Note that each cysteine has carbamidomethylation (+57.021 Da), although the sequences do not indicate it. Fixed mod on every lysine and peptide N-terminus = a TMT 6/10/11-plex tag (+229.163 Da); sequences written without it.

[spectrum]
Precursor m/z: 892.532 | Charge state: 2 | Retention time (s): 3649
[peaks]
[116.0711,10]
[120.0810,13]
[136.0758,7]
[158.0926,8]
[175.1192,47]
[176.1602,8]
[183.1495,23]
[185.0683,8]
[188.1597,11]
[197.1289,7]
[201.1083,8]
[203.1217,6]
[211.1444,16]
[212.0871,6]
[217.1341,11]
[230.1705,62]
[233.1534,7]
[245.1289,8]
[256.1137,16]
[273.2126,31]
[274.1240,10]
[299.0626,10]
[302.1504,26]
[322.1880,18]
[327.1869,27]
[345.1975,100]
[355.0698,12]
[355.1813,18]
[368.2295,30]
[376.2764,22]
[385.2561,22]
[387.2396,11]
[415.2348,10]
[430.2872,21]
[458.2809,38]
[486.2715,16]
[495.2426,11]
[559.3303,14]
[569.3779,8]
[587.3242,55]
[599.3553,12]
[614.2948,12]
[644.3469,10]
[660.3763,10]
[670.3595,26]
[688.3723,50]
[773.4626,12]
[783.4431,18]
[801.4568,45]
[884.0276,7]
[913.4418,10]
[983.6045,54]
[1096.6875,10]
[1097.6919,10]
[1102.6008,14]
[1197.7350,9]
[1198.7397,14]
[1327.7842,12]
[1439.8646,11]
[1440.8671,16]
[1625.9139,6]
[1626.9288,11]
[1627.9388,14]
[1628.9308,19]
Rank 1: DLETLPFGIALPIR 0.99
Monoisotopic mass: 1783.0447 Da
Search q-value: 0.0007
Observed mass: 1783.049 Da
Residues whose order the peaks leave open: P6-G8, A10-L11, P12-I13
Marked peaks:
imm F: 120.0810
y1-NH3: 158.0926
y1: 175.1192
int. LP-CO: 183.1495
int. LP: 211.1444
int. PF-CO: 217.1341
intact tag: 230.1705
int. PF: 245.1289
int. PFG: 302.1504
b1: 345.1975
y3-NH3: 368.2295
y3: 385.2561
int. LPFG: 415.2348
a2: 430.2872
b2: 458.2809
int. PFGIA: 486.2715
a3: 559.3303
y5: 569.3779
b3: 587.3242
int. PFGIAL: 599.3553
a4: 660.3763
b4-H2O: 670.3595
b4: 688.3723
a5: 773.4626
b5-H2O: 783.4431
b5: 801.4568
y9: 983.6045
y10: 1096.6875
y10 isotope: 1097.6919
b8: 1102.6008
y11: 1197.7350
y13: 1439.8646
y13 isotope: 1440.8671

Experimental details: organism=Mus musculus. Conditions of this sample: strain: C57BL/6 background; material: tibialis anterior muscle; health: mixed: healthy and Duchenne muscular dystrophy models; time: 16 weeks of age; multiplexed genotypes: wild type, mdx, mdx52 (3 mice each); fraction: IEF fraction 35. Enzyme used for proteolysis: trypsin. Setup: Q Exactive, HCD.